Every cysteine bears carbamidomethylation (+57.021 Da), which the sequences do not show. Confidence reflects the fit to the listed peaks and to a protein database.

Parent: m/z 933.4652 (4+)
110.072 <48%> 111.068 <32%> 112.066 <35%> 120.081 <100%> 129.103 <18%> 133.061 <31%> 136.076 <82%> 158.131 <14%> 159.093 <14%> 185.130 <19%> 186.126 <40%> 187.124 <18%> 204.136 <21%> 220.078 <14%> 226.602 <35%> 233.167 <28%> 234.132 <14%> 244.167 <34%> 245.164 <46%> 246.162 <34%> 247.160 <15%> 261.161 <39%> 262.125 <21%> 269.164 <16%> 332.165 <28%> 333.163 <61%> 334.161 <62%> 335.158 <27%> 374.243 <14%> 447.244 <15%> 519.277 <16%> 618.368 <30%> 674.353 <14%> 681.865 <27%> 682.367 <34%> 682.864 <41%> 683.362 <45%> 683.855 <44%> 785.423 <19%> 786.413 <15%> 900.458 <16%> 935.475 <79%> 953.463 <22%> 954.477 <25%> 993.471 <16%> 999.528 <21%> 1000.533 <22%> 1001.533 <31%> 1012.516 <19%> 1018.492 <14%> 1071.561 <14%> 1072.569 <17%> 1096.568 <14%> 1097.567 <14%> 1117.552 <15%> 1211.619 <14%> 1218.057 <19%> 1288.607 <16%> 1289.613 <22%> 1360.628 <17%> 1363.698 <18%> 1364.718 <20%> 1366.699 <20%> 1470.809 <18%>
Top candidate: IFLPDGLLDRSEIPEYLN(+0.98)GEVAGDYGYDPFGLGK - 0.35
Neutral mass: 3729.832 Da
What each peak is:
Imm-F 120.081
y1-H2O 129.103
Imm-Y 136.076
y2-H2O 186.126
y2 204.136
a2 233.167
b2 261.161
b3 374.243
y6 618.368
y9-H2O 935.475
y9 953.463
y19++ 1018.492
b19++ 1072.569
y12 1288.607
y12 isotope 1289.613

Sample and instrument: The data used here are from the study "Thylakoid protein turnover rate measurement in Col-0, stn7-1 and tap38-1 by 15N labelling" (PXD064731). The sample is from Arabidopsis thaliana. Recorded for this sample: strain: Col-0; genotype: wild type; treatment: 15N metabolic labelling. Cleavage enzyme: trypsin. The spectra come from Orbitrap Exploris 240, and fragmentation was by HCD.